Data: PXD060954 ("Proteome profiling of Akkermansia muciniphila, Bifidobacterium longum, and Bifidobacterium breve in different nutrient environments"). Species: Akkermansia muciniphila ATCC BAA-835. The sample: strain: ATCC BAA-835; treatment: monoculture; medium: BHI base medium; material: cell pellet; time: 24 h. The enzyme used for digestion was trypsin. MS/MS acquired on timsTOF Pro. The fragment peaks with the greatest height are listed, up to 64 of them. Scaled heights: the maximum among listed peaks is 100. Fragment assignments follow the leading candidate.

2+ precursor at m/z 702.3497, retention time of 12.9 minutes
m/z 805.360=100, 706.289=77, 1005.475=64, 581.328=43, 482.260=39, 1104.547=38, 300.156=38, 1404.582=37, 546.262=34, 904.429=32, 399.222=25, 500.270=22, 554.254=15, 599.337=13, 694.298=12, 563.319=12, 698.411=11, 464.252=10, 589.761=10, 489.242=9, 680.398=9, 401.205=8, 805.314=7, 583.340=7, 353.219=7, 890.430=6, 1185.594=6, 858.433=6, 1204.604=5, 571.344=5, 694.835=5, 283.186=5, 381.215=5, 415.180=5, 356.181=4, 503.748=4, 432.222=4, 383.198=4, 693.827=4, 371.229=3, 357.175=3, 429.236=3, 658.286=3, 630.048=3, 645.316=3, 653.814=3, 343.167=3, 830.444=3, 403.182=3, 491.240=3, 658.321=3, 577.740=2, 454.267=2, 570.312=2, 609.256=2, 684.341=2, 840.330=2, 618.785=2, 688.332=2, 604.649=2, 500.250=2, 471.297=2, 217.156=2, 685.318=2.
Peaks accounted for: 300.16 [b3+]; 371.23 [a4+]; 381.22 [b4-H2O+]; 399.22 [b4+]; 403.18 [y7++]; 432.22 [y3+]; 482.26 [b5-H2O+]; 489.24 [y4+]; 500.27 [b5+]; 546.26 [y5+]; 571.34 [a6+]; 581.33 [b6-H2O+]; 599.34 [b6+]; 680.40 [b7-H2O+]; 693.83 [p-NH3++]; 698.41 [b7+]; 706.29 [y6+]; 805.36 [y7+]; 830.44 [a8+]; 858.43 [b8+]; 904.43 [y8+]; 1005.48 [y9+]; 1104.55 [y10+]; 1185.59 [y11-H2O+]
Best match: EAVVTVVC(cam)GGEQR - very strong
Modified residues: carbamidomethylation on C8
Elemental formula: C57H98N18O21S
Calculated mass: 1402.6875 Da
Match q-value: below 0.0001
Protein: Sulfatase (Amuc_0953, B2UQQ0)
Residues whose order the peaks leave open: E1-V3, E11-R13